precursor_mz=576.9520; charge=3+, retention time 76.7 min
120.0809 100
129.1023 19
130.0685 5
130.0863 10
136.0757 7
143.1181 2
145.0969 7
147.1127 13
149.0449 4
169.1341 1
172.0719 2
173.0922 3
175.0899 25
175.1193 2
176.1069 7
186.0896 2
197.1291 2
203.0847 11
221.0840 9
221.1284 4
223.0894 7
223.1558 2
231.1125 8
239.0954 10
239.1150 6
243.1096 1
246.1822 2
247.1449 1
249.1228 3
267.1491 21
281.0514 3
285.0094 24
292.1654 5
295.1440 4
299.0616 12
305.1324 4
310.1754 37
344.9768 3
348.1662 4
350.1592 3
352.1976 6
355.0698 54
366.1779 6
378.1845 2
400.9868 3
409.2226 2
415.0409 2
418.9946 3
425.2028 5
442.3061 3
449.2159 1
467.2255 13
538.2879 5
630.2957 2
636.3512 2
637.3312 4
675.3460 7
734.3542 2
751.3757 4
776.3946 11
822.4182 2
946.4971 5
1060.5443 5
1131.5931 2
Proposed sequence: VCFFTANGITHIDYK (confidence 99%)
Modifications: none
Elemental formula: C80H117N19O22S
Cleavages seen: 9 of 14
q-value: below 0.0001
Species: Priestia megaterium
Neutral mass: 1727.834 Da
Annotated peaks: y1 (147.1127), y2 (310.1754), y3 (425.2028), y4 (538.2879), y5 (675.3460), y6 (776.3946), y8 (946.4971), y9 (1060.5443), b2 (203.0847), y1-H2O (129.1023), y1-NH3 (130.0863), y2-H2O (292.1654), a2 (175.0899), internal TA-CO (145.0969), internal NG (172.0719), internal TA (173.0922), internal FT-CO (221.1284), internal FT-H2O (231.1125), internal TH (239.1150), internal ANG (243.1096), internal FT (249.1228), internal FF-CO (267.1491), internal FF (295.1440), internal ITH (352.1976), internal HID (366.1779), internal GITH (409.2226), internal FFTA (467.2255), imm F (120.0809), imm Y (136.0757)

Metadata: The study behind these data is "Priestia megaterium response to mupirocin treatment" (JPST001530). Sampled organism(s): Priestia megaterium NBRC 15308 = ATCC 14581. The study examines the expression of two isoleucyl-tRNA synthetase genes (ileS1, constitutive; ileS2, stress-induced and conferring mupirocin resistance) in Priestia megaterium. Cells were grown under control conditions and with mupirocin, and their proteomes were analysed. Experimental condition: strain: NBRC 15308 (ATCC 14581). Digested with trypsin. Which instrument? Q Exactive.